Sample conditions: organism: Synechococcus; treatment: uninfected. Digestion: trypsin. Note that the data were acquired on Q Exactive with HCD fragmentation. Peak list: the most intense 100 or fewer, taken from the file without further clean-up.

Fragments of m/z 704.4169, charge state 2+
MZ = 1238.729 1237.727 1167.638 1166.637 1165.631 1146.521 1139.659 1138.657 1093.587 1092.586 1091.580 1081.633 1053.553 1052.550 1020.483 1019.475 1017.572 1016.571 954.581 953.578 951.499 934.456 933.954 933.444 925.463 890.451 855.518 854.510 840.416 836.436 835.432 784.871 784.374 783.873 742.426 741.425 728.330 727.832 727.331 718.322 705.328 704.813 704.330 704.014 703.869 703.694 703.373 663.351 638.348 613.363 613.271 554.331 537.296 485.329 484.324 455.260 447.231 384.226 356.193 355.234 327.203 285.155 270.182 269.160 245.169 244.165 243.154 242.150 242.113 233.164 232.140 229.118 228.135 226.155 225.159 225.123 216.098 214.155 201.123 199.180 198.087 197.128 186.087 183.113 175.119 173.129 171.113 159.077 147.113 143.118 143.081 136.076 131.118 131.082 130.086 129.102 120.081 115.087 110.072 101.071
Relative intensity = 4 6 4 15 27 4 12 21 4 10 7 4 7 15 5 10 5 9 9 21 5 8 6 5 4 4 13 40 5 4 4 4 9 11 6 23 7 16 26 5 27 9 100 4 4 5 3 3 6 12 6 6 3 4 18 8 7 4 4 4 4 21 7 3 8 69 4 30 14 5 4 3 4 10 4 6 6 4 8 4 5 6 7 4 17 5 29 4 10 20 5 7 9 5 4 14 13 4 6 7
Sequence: AVVGQVLQEPLVR
Conf.: 99%
Elemental formula: C63H110N18O18; Theoretical neutral mass: 1406.8245 Da; Explained intensity: 30%; Backbone bonds with an ion: 9 of 12; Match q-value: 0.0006; Peptide ends: one end was not made by the enzyme
Peak annotations: 175.119 y1, 484.324 y4, 613.363 y5, 741.425 y6, 854.510 y7, 953.578 y8, 1081.633 y9, 1138.657 y10, 1237.727 y11, 171.113 b2, 270.182 b3, 327.203 b4, 455.260 b5, 554.331 b6, 143.118 a2, 285.155 int. VGQ, 384.226 int. VVGQ, 101.071 Q immonium, 485.329 y4 isotope, 742.426 y6 isotope, 855.518 y7 isotope, 954.581 y8 isotope, 1139.659 y10 isotope, 1238.729 y11 isotope